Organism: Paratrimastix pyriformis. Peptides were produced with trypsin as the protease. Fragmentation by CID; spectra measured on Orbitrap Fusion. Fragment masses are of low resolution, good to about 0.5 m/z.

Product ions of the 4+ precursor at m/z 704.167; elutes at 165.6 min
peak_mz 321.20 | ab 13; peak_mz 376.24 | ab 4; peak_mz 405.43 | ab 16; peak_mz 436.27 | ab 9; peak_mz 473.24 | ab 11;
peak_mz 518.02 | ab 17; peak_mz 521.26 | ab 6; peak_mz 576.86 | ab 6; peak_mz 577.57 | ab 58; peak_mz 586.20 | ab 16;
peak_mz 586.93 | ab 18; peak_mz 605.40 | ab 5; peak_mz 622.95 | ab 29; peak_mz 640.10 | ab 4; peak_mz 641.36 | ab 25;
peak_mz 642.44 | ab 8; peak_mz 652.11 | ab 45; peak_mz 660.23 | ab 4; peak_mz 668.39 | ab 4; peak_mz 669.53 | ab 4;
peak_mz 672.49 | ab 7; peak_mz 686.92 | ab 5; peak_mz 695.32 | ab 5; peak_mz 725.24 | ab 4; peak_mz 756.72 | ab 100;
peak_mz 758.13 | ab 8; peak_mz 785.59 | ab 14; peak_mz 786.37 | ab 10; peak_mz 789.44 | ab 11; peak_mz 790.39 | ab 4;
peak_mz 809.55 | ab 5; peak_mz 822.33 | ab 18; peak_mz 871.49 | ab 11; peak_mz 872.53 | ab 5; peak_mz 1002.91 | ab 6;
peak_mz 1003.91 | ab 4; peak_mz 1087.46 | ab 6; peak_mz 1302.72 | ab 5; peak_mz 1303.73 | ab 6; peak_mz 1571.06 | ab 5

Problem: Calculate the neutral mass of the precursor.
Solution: Computed: 2812.639 Da. Method: (m/z − 1.00728) × 4.

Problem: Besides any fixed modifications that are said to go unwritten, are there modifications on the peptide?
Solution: Yes. Reportable: a TMT 6/10/11-plex tag on the N-terminus and a TMT 6/10/11-plex tag on K23.

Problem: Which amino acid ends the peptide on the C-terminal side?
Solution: K = lysine.

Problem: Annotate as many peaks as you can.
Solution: y1 = 376.24 | y2 = 473.24 | y4 = 641.36 | y4++ = 321.20 | y6 = 809.55 | y6++ = 405.43 | y8++ = 518.02 | y10++ = 622.95 | y11++ = 672.49 | y13++ = 756.72 | y14++ = 822.33 | b5 = 789.44 | b9++ = 586.20 | b10 = 1302.72 | b10++ = 652.11 | b13++ = 785.59 | b17++ = 1002.91 | y5-NH3 = 695.32 | y4 M+1 = 642.44 | b5 M+1 = 790.39

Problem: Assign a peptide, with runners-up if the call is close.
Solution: (tmt)-EAFVIPATLMPAVPLPQPAPAPK(tmt) - very strong, 99%